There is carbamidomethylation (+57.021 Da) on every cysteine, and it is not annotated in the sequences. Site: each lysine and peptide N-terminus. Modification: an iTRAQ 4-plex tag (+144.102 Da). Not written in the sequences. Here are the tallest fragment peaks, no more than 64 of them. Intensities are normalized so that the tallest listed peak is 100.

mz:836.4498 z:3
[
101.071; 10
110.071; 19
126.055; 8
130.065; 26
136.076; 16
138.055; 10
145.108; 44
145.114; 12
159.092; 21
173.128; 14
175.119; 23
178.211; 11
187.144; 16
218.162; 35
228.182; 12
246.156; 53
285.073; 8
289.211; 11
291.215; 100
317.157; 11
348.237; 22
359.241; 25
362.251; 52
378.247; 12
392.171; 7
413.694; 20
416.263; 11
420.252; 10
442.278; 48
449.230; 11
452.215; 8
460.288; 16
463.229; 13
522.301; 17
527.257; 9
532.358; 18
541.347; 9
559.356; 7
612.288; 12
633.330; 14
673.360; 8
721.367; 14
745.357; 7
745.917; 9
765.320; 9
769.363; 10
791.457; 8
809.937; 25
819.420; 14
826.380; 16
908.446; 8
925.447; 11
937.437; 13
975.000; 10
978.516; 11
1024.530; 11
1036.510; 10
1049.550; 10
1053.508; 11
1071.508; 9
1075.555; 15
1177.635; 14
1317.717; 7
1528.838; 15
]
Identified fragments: y1 = 291.22, y2 = 362.25, y4 = 532.36, y6 = 791.46, y10 = 1177.64, y14(2+) = 809.94, y17(2+) = 975.00, y18(2+) = 1024.53, b1 = 246.16, b2 = 359.24, b3 = 460.29, b4 = 559.36, b3-H2O = 442.28, b4-H2O = 541.35, a1 = 218.16, imm Q = 101.07, cleaved tag = 145.11
Likeliest peptide: TITVSQDEGVRPSTTMQGLAK
Confidence: 99%
Could also be: none close
Chemical formula: C100[13C]6H183N29[15N]2O36S
Calculated monoisotopic mass: 2506.3305 Da
Precursor error: -1.2 ppm
Cleavages seen: 10 of 20
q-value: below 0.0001
Order not fixed by the main ion series: S5-D7, E8-R11, P12-T15, M16-Q17, G18-L19

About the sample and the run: Sample from Mus musculus. Experimental condition: material: sperm; itraq mix: Cmtm4 knockout and wild type. Proteins were subjected to digestion with trypsin. Tandem mass spectra were obtained on Q Exactive.